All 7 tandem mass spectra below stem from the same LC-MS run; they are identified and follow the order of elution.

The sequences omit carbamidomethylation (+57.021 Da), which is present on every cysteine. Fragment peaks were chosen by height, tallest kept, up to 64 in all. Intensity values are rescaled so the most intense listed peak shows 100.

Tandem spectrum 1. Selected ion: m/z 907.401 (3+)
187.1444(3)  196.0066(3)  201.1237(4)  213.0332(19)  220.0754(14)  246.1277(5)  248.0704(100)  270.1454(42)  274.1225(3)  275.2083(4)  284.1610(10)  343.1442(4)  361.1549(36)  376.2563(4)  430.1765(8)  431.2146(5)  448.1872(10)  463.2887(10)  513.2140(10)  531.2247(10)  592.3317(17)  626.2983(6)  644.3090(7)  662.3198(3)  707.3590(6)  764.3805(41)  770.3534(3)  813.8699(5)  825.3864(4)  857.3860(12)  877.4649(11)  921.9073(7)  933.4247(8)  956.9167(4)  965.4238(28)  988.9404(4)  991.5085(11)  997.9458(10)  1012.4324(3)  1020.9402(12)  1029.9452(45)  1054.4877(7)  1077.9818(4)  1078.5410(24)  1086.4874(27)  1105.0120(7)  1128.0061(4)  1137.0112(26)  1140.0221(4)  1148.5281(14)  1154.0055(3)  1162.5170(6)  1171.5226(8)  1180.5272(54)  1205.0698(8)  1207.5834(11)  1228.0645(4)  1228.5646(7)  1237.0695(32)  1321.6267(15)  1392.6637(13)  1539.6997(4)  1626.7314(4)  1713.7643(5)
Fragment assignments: 275.2083 is y2 +KK, 376.2563 is y3 +T, 463.2887 is y4 +S, 592.3317 is y5 +E, 707.3590 is y6 +D, 764.3805 is y7 +G, 877.4649 is y8 +I, 991.5085 is y9 +N, 1078.5410 is y10 +S, 1207.5834 is y11 +E, 1321.6267 is y12 +N, 1392.6637 is y13 +A, 1539.6997 is y14 +M[+15.9949], 770.3534 is y14 2+, 1626.7314 is y15 +S, 813.8699 is y15 2+, 1713.7643 is y16 +S, 857.3860 is y16 2+, 921.9073 is y17 2+ +E, 965.4238 is y18 2+ +S, 1029.9452 is y19 2+ +E, 1086.4874 is y20 2+ +I, 1137.0112 is y21 2+ +T, 1180.5272 is y22 2+ +S, 1237.0695 is y23 2+ +L, 248.0704 is b2 +SC, 361.1549 is b3 +L, 448.1872 is b4 +S, 662.3198 is b6 +TI, 825.3864 is y16-CH4SO 2+, 933.4247 is y18-CH4SO 2+, 956.9167 is y18-NH3 2+, 997.9458 is y19-CH4SO 2+, 1020.9402 is y19-H2O 2+, 1054.4877 is y20-CH4SO 2+, 1077.9818 is y20-NH3 2+, 1105.0120 is y21-CH4SO 2+, 1128.0061 is y21-H2O 2+, 1148.5281 is y22-CH4SO 2+, 1171.5226 is y22-H2O 2+, 1205.0698 is y23-CH4SO 2+, 1228.0645 is y23-H2O 2+, 1228.5646 is y23-NH3 2+, 343.1442 is b3-H2O, 430.1765 is b4-H2O, 531.2247 is b5-H2O, 644.3090 is b6-H2O, 220.0754 is a2, 201.1237 is internal-LS, 246.1277 is internal-CL-CO, 274.1225 is internal-CL, 431.2146 is internal-STIE
Call: SCLSTIESESSM[+15.9949]ANESNIGDESTKK [99%]
Calculated mass: 2719.1800 Da
Share of listed intensity explained: 87%
Cleavages seen: 22 of 24
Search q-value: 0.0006
Organism: Saccharomyces cerevisiae
Precursor neutral mass: 2719.181 Da

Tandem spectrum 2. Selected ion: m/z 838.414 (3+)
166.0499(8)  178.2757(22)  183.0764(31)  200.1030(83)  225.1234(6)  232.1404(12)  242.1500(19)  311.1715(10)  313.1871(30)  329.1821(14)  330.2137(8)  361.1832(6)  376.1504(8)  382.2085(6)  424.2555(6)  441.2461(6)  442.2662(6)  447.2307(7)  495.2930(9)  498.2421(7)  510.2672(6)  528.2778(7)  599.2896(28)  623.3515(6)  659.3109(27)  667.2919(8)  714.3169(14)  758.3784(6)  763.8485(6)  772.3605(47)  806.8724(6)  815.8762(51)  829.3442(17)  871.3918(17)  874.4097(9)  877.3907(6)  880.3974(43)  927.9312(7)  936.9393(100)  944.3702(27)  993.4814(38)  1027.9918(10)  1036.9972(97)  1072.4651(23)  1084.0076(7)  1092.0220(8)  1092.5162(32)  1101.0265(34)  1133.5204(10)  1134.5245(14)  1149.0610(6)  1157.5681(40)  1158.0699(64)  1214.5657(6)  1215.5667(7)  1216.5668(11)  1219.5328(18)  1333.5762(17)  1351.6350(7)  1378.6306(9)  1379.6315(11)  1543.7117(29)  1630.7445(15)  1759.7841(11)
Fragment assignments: 232.1404 is y2 +GR, 361.1832 is y3 +E, 498.2421 is y4 +H, 599.2896 is y5 +T, 714.3169 is y6 +D, 829.3442 is y7 +D, 944.3702 is y8 +D, 1072.4651 is y9 +K, 1219.5328 is y10 +F, 1333.5762 is y11 +N, 667.2919 is y11 2+, 1543.7117 is y13 +PL, 772.3605 is y13 2+, 1630.7445 is y14 +S, 815.8762 is y14 2+, 1759.7841 is y15 +E, 880.3974 is y15 2+, 936.9393 is y16 2+ +I, 993.4814 is y17 2+ +I, 1036.9972 is y18 2+ +S, 1101.0265 is y19 2+ +Q, 1157.5681 is y20 2+ +L, 200.1030 is b2 +AQ, 313.1871 is b3 +L, 441.2461 is b4 +Q, 528.2778 is b5 +S, 763.8485 is y13-NH3 2+, 806.8724 is y14-H2O 2+, 871.3918 is y15-H2O 2+, 927.9312 is y16-H2O 2+, 1027.9918 is y18-H2O 2+, 1092.0220 is y19-H2O 2+, 1092.5162 is y19-NH3 2+, 1149.0610 is y20-NH3 2+, 183.0764 is b2-NH3, 510.2672 is b5-H2O, 623.3515 is b6-H2O, 242.1500 is internal-QL, 311.1715 is internal-LQS-H2O, 329.1821 is internal-LQS, 442.2662 is internal-LQSI, 1158.0699 is y20 2+ M+1
Call: AQLQSIIESPLNFKDDDTHEGR [99%]
Calculated mass: 2512.2194 Da
Share of listed intensity explained: 83%
Cleavages seen: 18 of 21
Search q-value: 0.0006
Organism: Saccharomyces cerevisiae
Precursor neutral mass: 2512.220 Da

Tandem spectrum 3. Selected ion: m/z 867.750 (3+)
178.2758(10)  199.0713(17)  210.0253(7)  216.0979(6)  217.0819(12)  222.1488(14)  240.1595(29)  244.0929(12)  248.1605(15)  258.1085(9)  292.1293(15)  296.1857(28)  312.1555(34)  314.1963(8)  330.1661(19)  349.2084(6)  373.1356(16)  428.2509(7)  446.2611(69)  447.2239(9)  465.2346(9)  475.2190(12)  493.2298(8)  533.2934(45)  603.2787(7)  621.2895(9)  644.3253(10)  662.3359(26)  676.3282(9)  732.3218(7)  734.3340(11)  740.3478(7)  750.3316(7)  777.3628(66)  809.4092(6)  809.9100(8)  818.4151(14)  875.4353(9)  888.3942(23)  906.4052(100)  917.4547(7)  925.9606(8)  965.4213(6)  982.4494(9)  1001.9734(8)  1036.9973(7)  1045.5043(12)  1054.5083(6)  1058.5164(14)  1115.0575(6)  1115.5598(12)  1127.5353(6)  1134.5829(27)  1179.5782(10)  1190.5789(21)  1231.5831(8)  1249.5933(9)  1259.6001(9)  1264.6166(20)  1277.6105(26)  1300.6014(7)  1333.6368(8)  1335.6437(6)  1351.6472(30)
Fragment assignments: 1134.5829 is y9, 1001.9734 is y16 2+, 1058.5164 is y17 2+ +L, 1115.0575 is y18 2+ +I, 1179.5782 is y19 2+ +E, 244.0929 is b2 +NE, 373.1356 is b3 +E, 734.3340 is b12 2+, 1054.5083 is b9-H2O, 216.0979 is a2, 1115.5598 is y18 2+ M+1
Call: NEEILTDKEEHEPAYWELLDK [90%]
Calculated mass: 2600.2282 Da
Share of listed intensity explained: 13%
Cleavages seen: 5 of 20
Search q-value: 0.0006
Organism: Saccharomyces cerevisiae
Precursor neutral mass: 2600.228 Da

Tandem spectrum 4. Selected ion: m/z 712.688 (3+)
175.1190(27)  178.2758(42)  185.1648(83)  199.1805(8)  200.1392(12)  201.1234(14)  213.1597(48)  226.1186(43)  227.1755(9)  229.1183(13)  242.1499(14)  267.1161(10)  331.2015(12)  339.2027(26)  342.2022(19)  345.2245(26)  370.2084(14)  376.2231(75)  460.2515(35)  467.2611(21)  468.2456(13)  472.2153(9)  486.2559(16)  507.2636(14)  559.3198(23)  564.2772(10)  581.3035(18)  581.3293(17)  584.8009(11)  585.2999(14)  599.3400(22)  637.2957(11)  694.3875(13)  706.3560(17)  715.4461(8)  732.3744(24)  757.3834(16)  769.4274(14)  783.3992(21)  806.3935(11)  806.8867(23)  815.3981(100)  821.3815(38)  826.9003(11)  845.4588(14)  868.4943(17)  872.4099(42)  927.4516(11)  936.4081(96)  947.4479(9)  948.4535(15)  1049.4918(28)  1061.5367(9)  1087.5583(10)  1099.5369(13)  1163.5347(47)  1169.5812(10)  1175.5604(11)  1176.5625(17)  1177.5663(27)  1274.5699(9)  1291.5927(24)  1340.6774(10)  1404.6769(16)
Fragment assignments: 175.1190 is y1 +R, 345.2245 is y3 +AV, 460.2515 is y4 +D, 559.3198 is y5 +V, 706.3560 is y6 +M[+15.9949], 821.3815 is y7 +D, 936.4081 is y8 +D, 1049.4918 is y9 +L, 1163.5347 is y10 +N, 1291.5927 is y11 +Q, 1404.6769 is y12 +I, 815.3981 is y14 2+ +PQ, 213.1597 is b2 +VI, 376.2231 is b3 +Y, 507.2636 is b4 +M, 732.3744 is b6 +PQ, 845.4588 is b7 +I, 1087.5583 is b9 +QN, 757.3834 is y7-CH4SO, 1099.5369 is y10-CH4SO, 1274.5699 is y11-NH3, 637.2957 is y11-H2O 2+, 1340.6774 is y12-CH4SO, 783.3992 is y14-CH4SO 2+, 806.3935 is y14-H2O 2+, 806.8867 is y14-NH3 2+, 872.4099 is y15-NH3 2+, 185.1648 is a2, 201.1234 is internal-LD-CO, 226.1186 is internal-PQ, 229.1183 is internal-LD, 242.1499 is internal-QI, 339.2027 is internal-PQI, 370.2084 is internal-QIQ, 467.2611 is internal-PQIQ, 581.3035 is internal-PQIQN, 694.3875 is internal-PQIQNL
Call: VIYMPQIQNLDDM[+15.9949]VDAVR [99%]
Calculated mass: 2135.0391 Da
Share of listed intensity explained: 74%
Cleavages seen: 14 of 17
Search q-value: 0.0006
Organism: Saccharomyces cerevisiae
Precursor neutral mass: 2135.042 Da

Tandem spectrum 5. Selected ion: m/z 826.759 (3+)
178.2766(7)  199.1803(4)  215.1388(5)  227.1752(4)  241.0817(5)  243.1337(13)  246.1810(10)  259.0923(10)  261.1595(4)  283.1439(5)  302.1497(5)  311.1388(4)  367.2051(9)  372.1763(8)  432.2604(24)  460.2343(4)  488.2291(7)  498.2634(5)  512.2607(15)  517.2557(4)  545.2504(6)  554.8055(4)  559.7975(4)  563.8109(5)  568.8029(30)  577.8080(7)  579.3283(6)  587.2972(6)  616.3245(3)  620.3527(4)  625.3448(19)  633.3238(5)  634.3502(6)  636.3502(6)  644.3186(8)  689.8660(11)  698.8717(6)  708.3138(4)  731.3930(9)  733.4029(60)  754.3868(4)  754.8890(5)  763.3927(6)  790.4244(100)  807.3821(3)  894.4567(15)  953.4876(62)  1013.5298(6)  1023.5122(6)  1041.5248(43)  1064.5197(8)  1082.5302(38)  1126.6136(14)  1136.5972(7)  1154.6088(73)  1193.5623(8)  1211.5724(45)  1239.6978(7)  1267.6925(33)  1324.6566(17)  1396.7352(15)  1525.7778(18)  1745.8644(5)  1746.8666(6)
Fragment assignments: 953.4876 is y8, 1082.5302 is y9 +E, 894.4567 is b8, 1023.5122 is b9 +E, 512.2607 is b9 2+, 1136.5972 is b10 +I, 568.8029 is b10 2+, 625.3448 is b11 2+ +I, 1396.7352 is b12 +F, 698.8717 is b12 2+, 1525.7778 is b13 +E, 763.3927 is b13 2+, 488.2291 is y4-NH3, 1064.5197 is y9-H2O, 1211.5724 is y10-H2O, 1324.6566 is y11-H2O, 559.7975 is b10-H2O 2+, 616.3245 is b11-H2O 2+, 689.8660 is b12-H2O 2+, 754.3868 is b13-H2O 2+, 754.8890 is b13-NH3 2+
Call: IHNTSRGQEIIFEITSFTQEK [90%]
Calculated mass: 2477.2551 Da
Share of listed intensity explained: 38%
Cleavages seen: 6 of 20
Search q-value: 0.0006
Organism: Saccharomyces cerevisiae
Precursor neutral mass: 2477.255 Da

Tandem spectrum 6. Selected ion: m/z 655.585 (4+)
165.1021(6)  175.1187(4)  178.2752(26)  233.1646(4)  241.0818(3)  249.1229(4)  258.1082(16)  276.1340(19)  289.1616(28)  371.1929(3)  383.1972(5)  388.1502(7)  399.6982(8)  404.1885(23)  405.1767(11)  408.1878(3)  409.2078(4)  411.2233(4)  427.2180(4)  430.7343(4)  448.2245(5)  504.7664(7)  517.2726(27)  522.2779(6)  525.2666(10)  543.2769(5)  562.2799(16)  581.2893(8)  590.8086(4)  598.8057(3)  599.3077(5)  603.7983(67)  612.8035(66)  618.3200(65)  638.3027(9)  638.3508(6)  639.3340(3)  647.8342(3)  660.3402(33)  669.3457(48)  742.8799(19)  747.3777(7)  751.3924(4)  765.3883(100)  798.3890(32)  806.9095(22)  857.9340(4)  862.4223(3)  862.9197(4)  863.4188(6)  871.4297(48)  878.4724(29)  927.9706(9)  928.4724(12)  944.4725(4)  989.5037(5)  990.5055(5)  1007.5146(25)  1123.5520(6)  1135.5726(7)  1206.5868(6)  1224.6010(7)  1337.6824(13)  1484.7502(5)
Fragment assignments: 175.1187 is y1 +R, 289.1616 is y2 +N, 404.1885 is y3 +D, 517.2726 is y4 +L, 618.3200 is y5 +T, 765.3883 is y6 +F, 383.1972 is y6 2+, 878.4724 is y7 +L, 1007.5146 is y8 +E, 1135.5726 is y9 +Q, 522.2779 is b4, 669.3457 is b5 +F, 798.3890 is b6 +E, 399.6982 is b6 2+, 448.2245 is b7 2+ +P, 504.7664 is b8 2+ +I, 1123.5520 is b9 +D, 562.2799 is b9 2+, 1224.6010 is b10 +T, 612.8035 is b10 2+, 1337.6824 is b11 +I, 1484.7502 is b12 +F, 742.8799 is b12 2+, 806.9095 is b13 2+ +Q, 871.4297 is b14 2+ +E, 581.2893 is b14 3+, 927.9706 is b15 2+ +L, 747.3777 is y6-H2O, 430.7343 is y7-H2O 2+, 989.5037 is y8-H2O, 990.5055 is b8-H2O, 1206.5868 is b10-H2O, 603.7983 is b10-H2O 2+, 660.3402 is b11-H2O 2+, 862.4223 is b14-H2O 2+, 862.9197 is b14-NH3 2+, 249.1229 is internal-FT, 258.1082 is internal-QE, 276.1340 is internal-FQ, 371.1929 is internal-QEL, 405.1767 is internal-FQE, 427.2180 is internal-PIDT, 863.4188 is b14-NH3 2+ M+1, 928.4724 is b15 2+ M+1
Call: DRLHFEPIDTIFQELFTLDNR [99%]
Calculated mass: 2618.3129 Da
Share of listed intensity explained: 88%
Cleavages seen: 17 of 20
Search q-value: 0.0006
Organism: Saccharomyces cerevisiae
Precursor neutral mass: 2618.311 Da

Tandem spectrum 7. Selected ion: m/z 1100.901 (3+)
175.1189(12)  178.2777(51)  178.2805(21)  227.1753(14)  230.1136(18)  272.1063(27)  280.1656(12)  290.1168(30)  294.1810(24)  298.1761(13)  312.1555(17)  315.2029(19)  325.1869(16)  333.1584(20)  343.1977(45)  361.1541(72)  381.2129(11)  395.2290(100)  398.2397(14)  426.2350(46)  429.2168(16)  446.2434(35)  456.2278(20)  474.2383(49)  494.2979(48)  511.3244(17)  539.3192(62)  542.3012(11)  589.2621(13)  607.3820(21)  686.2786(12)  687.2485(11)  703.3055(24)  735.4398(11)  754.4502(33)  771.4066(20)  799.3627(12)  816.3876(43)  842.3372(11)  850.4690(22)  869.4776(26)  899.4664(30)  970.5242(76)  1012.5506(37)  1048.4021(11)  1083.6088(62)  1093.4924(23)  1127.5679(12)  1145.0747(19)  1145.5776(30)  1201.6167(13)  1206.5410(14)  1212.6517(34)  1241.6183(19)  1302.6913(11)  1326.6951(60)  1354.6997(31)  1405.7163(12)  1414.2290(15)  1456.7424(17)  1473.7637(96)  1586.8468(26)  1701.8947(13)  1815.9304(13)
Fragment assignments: 294.1810 is y2 +FK, 395.2290 is y3 +T, 494.2979 is y4 +V, 607.3820 is y5 +L, 754.4502 is y6 +F, 869.4776 is y7 +D, 970.5242 is y8 +T, 1083.6088 is y9 +I, 1212.6517 is y10 +E, 1326.6951 is y11 +N, 1473.7637 is y12 +F, 1586.8468 is y13 +L, 1145.0747 is y19 2+, 1201.6167 is y20 2+ +L, 1414.2290 is y24 2+, 290.1168 is b3 +MSA, 361.1541 is b4 +A, 474.2383 is b5 +L, 771.4066 is b8 +PSI, 899.4664 is b9 +Q, 1012.5506 is b10 +L, 426.2350 is y7-H2O 2+, 1456.7424 is y12-NH3, 1405.7163 is y24-NH3 2+, 272.1063 is b3-H2O, 456.2278 is b5-H2O, 333.1584 is a4, 446.2434 is a5, 230.1136 is internal-SAA, 280.1656 is internal-LPS-H2O, 298.1761 is internal-LPS, 312.1555 is internal-PVD, 343.1977 is internal-SAAL, 539.3192 is internal-PSIQL, 589.2621 is internal-PVDYN, 703.3055 is internal-PVDYNN, 1145.5776 is y19 2+ M+1
Call: MSAALPSIQLPVDYNNLFNEITDFLVTFK [99%]
Calculated mass: 3299.6788 Da
Share of listed intensity explained: 73%
Cleavages seen: 18 of 28
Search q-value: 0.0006
Organism: Saccharomyces cerevisiae
Precursor neutral mass: 3299.681 Da

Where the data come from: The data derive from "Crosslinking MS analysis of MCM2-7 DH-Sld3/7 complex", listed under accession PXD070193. The sample derives from Saccharomyces cerevisiae. The sample: run type: fraction series; material: purified MCM2-7 double hexamer-Sld3/Sld7 protein complex; treatment: BS3 crosslinking; dose: 5 mM BS3; extract: tryptic peptides, size exclusion enriched crosslinked peptides; fraction: SEC fraction 8. Protease: trypsin. Note that the instrument was Orbitrap Fusion Lumos.